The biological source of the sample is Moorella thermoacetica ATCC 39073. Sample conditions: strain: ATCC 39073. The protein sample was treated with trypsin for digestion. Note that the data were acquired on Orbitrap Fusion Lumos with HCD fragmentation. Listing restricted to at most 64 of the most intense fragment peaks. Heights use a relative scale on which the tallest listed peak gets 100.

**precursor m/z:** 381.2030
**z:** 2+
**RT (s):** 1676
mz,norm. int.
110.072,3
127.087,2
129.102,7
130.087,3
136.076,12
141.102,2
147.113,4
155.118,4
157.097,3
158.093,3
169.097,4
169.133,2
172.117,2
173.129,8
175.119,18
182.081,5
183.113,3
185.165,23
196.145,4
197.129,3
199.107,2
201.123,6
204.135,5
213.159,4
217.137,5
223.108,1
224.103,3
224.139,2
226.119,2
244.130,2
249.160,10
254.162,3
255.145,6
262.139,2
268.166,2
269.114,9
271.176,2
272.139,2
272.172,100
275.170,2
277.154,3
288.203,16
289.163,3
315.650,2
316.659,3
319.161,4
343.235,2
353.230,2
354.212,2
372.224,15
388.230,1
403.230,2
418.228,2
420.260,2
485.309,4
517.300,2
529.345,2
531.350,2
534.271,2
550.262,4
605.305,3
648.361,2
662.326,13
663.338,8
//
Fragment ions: 175.119 is y1, 288.203 is y2, 403.230 is y3, 534.271 is y4, 605.305 is y5, 662.326 is y6, 157.097 is b2, 158.093 is y1-NH3, 271.176 is y2-NH3, 129.102 is a2
Interpretation: VGAMN(+0.98)LR, high, 99%
Error: +1.7 ppm | Matched intensity: 18% | Bonds covered: 6 of 6 | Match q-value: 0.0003 | Residues whose order the peaks leave open: none